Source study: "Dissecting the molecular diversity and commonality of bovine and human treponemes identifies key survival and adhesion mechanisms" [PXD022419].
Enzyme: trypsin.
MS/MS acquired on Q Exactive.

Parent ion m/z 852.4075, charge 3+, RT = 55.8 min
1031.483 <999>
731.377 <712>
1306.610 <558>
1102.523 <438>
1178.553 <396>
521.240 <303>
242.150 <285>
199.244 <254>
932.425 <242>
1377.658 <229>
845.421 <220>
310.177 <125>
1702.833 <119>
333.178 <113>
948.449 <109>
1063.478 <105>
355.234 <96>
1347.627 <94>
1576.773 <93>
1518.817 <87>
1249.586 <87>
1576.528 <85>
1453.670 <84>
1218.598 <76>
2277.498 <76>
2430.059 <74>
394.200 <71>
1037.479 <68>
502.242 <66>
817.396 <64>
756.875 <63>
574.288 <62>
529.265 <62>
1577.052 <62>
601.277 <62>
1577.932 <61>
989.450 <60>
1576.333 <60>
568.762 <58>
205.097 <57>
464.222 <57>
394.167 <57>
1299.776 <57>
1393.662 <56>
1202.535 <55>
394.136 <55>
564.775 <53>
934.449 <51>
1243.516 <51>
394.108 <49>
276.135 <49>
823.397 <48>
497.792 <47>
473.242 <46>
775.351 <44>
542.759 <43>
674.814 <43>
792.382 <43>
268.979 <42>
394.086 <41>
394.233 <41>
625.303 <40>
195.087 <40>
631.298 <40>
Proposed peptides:
1. HGKDHEIDVAFGAFGENPIGMADK (confident)
PTMs: none
Elemental formula: C112H167N31O36S
Monoisotopic mass: 2554.1911 Da
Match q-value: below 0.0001
From protein: L-ascorbate 6-phosphate lactonase (ulaG, A0A0B7GSZ2)
Measured neutral mass: 2554.201 Da
Explained peaks: y3 = 333.178; y4 = 464.222; y5 = 521.240; y7 = 731.377; y8 = 845.421; y11 = 1178.553; y14 = 1453.670; b2 = 195.087; b7 = 817.396; b8 = 932.425; b9 = 1031.483; b10 = 1102.523; b11^2 = 625.303; b12 = 1306.610; b13 = 1377.658; b10-H2O^2 = 542.759; FG internal = 205.097; AFG internal = 276.135